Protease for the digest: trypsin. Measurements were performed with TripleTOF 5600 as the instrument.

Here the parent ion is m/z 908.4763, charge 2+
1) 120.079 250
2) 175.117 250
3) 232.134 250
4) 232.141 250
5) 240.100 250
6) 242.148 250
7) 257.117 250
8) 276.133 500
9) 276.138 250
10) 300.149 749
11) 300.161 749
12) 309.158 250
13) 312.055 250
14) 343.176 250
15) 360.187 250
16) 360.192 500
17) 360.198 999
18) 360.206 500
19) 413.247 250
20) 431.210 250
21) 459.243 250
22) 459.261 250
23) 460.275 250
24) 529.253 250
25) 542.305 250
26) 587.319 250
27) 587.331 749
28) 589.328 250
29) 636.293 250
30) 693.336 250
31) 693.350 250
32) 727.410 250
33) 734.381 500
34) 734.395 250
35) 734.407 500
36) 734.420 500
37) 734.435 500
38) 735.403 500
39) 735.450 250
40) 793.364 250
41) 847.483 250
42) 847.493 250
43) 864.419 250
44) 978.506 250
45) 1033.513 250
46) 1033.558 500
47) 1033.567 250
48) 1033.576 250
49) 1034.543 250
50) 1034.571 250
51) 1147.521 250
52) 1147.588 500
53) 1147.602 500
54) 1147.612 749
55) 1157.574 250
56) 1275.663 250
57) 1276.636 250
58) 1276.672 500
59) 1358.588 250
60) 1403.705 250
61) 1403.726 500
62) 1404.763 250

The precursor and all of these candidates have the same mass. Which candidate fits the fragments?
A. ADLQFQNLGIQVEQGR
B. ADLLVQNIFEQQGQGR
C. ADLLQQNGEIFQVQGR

C
Matches (b and y ions) = 3 for A, 5 for B and 12 for C.

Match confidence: 99%
Peak identities: 360.198 is y3, 587.331 is y5, 1033.558 is y9, 1147.588 is y10, 120.079 is immonium F, 175.117 is y1, 232.141 is y2, 343.176 is y3-NH3, 413.247 is b4, 459.261 is y4, 693.350 is y12-H2O(2+), 734.395 is y6, 847.483 is y7, 1275.663 is y11, 1403.705 is y12